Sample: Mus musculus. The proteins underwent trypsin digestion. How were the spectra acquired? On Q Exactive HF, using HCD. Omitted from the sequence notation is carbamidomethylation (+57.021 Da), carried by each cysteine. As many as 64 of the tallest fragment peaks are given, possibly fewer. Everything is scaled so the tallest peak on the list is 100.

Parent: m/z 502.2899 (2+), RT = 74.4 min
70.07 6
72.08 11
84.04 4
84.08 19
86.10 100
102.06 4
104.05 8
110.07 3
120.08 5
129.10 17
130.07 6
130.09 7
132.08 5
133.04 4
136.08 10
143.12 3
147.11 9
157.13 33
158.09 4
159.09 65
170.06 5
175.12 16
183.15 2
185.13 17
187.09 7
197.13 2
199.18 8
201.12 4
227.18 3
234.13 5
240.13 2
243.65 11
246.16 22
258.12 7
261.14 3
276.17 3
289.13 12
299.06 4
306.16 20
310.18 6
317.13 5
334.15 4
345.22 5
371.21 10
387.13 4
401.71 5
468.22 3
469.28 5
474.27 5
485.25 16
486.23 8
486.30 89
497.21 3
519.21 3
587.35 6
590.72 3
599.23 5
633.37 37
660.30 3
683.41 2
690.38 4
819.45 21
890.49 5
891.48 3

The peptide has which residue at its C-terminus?
Arginine (R).

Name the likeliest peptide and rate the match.
LAWFPLTR (prob. 0.99)

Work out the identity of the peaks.
70.07 -> immonium P, 86.10 -> immonium L/I, 120.08 -> immonium F, 157.13 -> a2, 158.09 -> y1-NH3, 159.09 -> immonium W, 175.12 -> y1, 185.13 -> b2, 243.65 -> y4++, 258.12 -> AW internal, 276.17 -> y2, 306.16 -> WF-CO internal, 334.15 -> WF internal, 371.21 -> b3, 401.71 -> y6-NH3++, 469.28 -> y4-NH3, 486.30 -> y4, 633.37 -> y5, 819.45 -> y6, 890.49 -> y7

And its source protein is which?
Dysferlin (Dysf, Q9ESD7), residues 1265 to 1272.